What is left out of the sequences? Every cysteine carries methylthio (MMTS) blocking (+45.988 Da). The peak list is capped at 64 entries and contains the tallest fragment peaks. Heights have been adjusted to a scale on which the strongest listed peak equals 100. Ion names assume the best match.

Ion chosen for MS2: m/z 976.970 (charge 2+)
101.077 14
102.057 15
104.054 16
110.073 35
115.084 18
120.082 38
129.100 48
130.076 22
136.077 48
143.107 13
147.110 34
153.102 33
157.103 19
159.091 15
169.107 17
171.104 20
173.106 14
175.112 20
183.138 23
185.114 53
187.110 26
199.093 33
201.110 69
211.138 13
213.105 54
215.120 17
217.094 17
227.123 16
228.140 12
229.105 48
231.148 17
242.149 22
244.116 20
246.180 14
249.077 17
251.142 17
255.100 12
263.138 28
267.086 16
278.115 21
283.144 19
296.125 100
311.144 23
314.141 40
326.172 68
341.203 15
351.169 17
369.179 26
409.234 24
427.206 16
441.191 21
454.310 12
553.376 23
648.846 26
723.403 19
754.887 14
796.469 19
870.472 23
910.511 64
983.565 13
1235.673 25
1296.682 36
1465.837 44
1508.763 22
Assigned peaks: y1 +K = 147.110 | y2 +V = 246.180 | y6 = 723.403 | y7 +F = 870.472 | y8 +L = 983.565 | y11 +PSE = 1296.682 | y11++ = 648.846 | y13 +PD = 1508.763 | y13++ = 754.887 | b3-H2O = 296.125 | M immonium = 104.054 | F immonium = 120.082 | Y immonium = 136.077
Peptide: ESPMPDPSELFTNVYVK
Confidence in the match: very likely
Modifications: none; Intensity explained: 24%; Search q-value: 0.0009; Order taken from the database: E1-M4, P5-D6, P7-E9, T12-Y15

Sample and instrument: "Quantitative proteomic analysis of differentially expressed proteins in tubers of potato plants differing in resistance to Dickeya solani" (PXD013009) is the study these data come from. The analysed material came from Solanum tuberosum. The study compares tuber proteomes of potato cultivars and diploid Solanum hybrid clones that are highly resistant or susceptible to the soft-rot bacterium Dickeya solani. Tubers were wounded and inoculated with bacteria, mock-inoculated with water, or left intact, and sampled 8 hours later for label-free proteomics. Conditions of this sample: material: tuber tissue. Digest: trypsin. Mass spectrometer used: Q Exactive.